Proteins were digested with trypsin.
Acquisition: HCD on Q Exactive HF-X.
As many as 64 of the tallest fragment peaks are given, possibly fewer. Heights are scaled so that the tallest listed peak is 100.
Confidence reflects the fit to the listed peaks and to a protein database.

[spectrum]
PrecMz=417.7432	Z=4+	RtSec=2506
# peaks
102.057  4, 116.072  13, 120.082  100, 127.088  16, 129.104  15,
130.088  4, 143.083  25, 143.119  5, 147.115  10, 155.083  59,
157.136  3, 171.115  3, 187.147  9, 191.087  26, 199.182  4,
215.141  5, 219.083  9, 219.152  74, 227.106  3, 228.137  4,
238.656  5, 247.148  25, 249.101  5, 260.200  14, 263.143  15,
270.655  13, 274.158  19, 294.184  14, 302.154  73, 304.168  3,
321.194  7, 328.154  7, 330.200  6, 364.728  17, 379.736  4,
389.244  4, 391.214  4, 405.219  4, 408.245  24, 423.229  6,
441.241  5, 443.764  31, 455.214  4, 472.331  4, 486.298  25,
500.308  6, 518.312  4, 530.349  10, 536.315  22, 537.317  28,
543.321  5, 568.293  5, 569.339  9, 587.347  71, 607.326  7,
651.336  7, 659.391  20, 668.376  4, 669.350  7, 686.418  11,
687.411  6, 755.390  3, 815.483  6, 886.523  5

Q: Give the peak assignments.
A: y1 = 147.115, y4 = 530.349, y5 = 659.391, y5²⁺ = 330.200, y6²⁺ = 379.736, y7 = 815.483, y7²⁺ = 408.245, y8 = 886.523, y8²⁺ = 443.764, y9²⁺ = 500.308, b4 = 455.214, b5 = 568.293, b6 = 669.350, y1-H2O = 129.104, y1-NH3 = 130.088, y5-H2O²⁺ = 321.194, b4-CH4SO = 391.214, b6-H2O = 651.336, imm(E) = 102.057

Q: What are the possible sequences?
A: LM[+15.9949]HGLTLAGVELNRK [99%]
Looks chimeric with: FVTPELK [z=2] - b2 = 247.148, y2 = 260.200, y3 = 389.244, y4 = 486.298, y5 = 587.347, y6 = 686.418